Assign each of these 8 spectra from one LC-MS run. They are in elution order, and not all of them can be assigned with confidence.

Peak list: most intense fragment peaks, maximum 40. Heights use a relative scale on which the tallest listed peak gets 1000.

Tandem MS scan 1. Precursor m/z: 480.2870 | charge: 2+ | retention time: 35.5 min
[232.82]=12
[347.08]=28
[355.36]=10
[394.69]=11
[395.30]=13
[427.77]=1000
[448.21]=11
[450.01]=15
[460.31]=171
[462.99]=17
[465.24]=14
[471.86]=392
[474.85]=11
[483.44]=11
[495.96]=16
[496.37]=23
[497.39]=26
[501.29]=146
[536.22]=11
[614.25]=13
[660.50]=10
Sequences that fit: none found
Neutral mass: 958.559 Da

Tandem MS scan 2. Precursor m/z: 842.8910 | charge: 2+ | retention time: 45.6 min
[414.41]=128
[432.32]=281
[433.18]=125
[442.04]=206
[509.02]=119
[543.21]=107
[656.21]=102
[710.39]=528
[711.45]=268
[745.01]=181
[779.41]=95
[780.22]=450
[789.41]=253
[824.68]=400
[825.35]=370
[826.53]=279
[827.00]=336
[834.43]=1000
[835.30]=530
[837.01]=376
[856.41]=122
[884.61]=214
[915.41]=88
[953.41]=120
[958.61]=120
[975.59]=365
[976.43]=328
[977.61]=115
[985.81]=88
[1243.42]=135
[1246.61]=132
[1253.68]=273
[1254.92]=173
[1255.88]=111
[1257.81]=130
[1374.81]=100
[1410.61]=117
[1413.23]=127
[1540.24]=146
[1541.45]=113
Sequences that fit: unknown
Neutral mass: 1683.767 Da

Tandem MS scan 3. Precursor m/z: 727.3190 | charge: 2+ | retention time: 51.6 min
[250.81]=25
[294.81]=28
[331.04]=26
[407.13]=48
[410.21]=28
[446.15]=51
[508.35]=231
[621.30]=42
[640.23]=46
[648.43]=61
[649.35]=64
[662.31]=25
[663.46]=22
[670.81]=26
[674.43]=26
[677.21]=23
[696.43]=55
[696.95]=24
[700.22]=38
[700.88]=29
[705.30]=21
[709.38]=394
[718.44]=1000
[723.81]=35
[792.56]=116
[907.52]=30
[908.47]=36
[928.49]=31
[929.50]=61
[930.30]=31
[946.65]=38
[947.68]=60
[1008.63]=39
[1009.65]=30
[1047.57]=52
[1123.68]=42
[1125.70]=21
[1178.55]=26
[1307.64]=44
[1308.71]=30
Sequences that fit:
#1 GTTADTDGNITMEK (0.99)
Molecular formula: C57H96N16O26S; Theoretical neutral mass: 1452.6402 Da; Neutral mass: 1452.623 Da
Peak labels: 407.13 y(3), 446.15 b(5), 508.35 y(4), 621.30 y(5), 648.43 y(12)++, 662.31 b(7), 718.44 p-H2O++, 792.56 y(7), 907.52 y(8), 928.49 b(10)-H2O, 929.50 b(10)-NH3, 930.30 b(10)-NH3 13C, 946.65 b(10), 1008.63 y(9), 1009.65 y(9) 13C, 1047.57 b(11), 1123.68 y(10), 1178.55 b(12), 1307.64 b(13), 1308.71 b(13) 13C

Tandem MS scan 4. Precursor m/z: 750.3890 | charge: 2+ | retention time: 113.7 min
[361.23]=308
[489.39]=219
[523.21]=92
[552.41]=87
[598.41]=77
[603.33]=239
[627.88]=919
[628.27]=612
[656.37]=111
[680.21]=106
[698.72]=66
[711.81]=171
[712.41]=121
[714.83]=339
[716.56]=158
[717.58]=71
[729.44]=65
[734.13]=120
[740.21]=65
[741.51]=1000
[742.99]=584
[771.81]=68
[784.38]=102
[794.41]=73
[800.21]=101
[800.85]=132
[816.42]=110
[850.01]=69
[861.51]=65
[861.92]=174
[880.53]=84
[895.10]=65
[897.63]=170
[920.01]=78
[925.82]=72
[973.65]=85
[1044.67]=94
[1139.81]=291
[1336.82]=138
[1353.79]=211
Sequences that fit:
#1 MNPLAEQLNQTIK (0.50)
#2 MNPLAEQLNQTLK (0.50)
Neutral mass: 1498.763 Da
Peak labels, assuming the first: 361.23 y(3), 489.39 y(4), 523.21 y(9)++, 603.33 y(5), 627.88 y(11)++, 656.37 b(6), 698.72 y(6)-H2O, 716.56 y(6), 717.58 y(6) 13C, 741.51 p-H2O++, 784.38 b(7), 880.53 b(8)-NH3, 897.63 b(8), 973.65 y(8), 1044.67 y(9), 1139.81 b(10) or y(10)-H2O, 1336.82 b(12)-NH3, 1353.79 b(12)

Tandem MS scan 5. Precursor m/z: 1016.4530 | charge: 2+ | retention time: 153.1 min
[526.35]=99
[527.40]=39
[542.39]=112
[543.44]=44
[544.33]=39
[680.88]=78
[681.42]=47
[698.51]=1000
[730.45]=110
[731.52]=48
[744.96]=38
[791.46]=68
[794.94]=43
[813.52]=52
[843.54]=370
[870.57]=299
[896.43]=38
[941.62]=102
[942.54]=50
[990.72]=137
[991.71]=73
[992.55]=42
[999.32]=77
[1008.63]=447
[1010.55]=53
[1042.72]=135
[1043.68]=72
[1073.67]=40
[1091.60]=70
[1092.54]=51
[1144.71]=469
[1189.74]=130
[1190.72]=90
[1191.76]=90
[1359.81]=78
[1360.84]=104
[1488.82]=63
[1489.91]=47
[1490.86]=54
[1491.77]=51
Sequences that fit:
#1 [-17.0265]-QMTTVEGLFTAGDGVGGSGHK (0.99)
Molecular formula: C86H134N24O31S; Theoretical neutral mass: 2030.9368 Da; Neutral mass: 2030.891 Da
Peak labels: 526.35 b(5)-H2O, 542.39 y(6), 543.44 y(6) 13C, 681.42 y(8)-NH3, 698.51 y(8), 730.45 b(7), 731.52 b(7) 13C, 744.96 y(16)++, 813.52 y(9), 843.54 b(8), 870.57 y(10), 941.62 y(11), 942.54 y(11) 13C, 990.72 b(9), 991.71 b(9) 13C, 1042.72 y(12), 1043.68 y(12) 13C, 1073.67 b(10)-H2O, 1091.60 b(10), 1092.54 b(10) 13C, 1144.71 b(11)-H2O, 1189.74 y(13), 1190.72 y(13) 13C, 1359.81 y(15), 1488.82 y(16), 1489.91 y(16) 13C, 1490.86 b(15), 1491.77 b(15) 13C

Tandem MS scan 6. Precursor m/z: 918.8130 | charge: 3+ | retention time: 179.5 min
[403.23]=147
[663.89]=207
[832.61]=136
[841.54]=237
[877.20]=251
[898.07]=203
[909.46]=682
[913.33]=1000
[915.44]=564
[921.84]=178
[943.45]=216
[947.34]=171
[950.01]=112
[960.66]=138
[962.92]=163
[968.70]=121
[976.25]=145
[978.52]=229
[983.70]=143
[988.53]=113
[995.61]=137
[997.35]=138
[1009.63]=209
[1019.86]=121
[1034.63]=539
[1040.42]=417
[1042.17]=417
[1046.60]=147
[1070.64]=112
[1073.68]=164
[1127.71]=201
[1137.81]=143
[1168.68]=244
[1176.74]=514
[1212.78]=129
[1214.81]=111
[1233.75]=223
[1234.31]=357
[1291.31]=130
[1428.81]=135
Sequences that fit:
#1 DLDDLVIERPC[+57.0215]LEIIQNSEVIDR (0.90)
Molecular formula: C117H196N32O42S; Theoretical neutral mass: 2753.3906 Da; Neutral mass: 2753.417 Da
Peak labels: 403.23 y(3), 663.89 b(11)++, 832.61 y(7) or b(14)-H2O++, 841.54 b(14)++, 898.07 b(15)++, 921.84 y(15)++, 943.45 y(8)-NH3, 960.66 y(8), 1042.17 y(17)++, 1073.68 y(9), 1168.68 y(10)-H2O, 1176.74 b(20)++, 1428.81 y(12)

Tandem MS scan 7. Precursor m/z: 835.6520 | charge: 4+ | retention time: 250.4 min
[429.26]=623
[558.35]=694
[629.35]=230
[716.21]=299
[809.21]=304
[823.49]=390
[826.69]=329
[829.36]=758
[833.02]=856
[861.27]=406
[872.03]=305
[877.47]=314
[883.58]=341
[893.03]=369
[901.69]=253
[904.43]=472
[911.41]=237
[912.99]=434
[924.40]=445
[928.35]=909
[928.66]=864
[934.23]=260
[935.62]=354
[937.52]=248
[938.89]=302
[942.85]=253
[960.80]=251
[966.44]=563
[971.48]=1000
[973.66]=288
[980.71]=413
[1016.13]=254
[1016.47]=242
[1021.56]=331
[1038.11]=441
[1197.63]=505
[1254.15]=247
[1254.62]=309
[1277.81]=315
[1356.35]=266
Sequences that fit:
#1 DIDVAEVHDC[+57.0215]FTIAEMLAYEALGFAEPGGAK (0.90)
Molecular formula: C148H223N35O49S2; Theoretical neutral mass: 3338.5475 Da; Neutral mass: 3338.579 Da
Peak labels: 429.26 y(5), 558.35 y(6), 629.35 y(7), 877.47 y(17)++, 912.99 y(18)++, 924.40 b(16)++, 942.85 y(26)+++, 980.71 b(17)++, 1016.13 b(18)++, 1038.11 y(29)+++, 1197.63 b(21)++, 1254.15 b(22)++, 1356.35 b(24)++

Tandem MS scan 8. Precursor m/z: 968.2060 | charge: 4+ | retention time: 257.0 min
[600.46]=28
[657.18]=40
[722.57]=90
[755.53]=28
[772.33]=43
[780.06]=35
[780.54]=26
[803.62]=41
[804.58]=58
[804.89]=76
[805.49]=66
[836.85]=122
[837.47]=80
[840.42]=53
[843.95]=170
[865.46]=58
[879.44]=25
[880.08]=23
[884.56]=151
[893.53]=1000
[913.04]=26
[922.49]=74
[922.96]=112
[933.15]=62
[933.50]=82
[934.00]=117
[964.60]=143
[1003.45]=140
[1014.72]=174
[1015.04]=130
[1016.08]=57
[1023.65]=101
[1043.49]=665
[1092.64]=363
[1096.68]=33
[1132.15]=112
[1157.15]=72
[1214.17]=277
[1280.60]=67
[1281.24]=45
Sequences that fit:
#1 GRTEDMIPVAELMDQVGYWAVETWGGATFDTMHR (0.90)
Molecular formula: C170H253N45O53S3; Theoretical neutral mass: 3868.7648 Da; Neutral mass: 3868.795 Da
Peak labels: 600.46 b(11)++, 722.57 b(13)++, 780.06 b(14)++, 804.58 y(14)++, 843.95 b(15)++, 893.53 b(16)++, 913.04 b(17)-H2O++, 933.15 y(16)++, 1003.45 b(18)++, 1014.72 y(17)++, 1092.64 y(19)++ or y(10), 1096.68 b(19)++, 1132.15 b(20)++, 1214.17 y(21)++

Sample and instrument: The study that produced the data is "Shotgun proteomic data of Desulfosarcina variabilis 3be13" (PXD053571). The origin of the sample is Desulfosarcina variabilis str. Montpellier. Sample conditions: strain: 3be13; material: cell pellet. The protease here was trypsin. Spectra from Bruker Daltonics amaZon series. Low-resolution MS/MS; allow 0.5 m/z on fragment masses.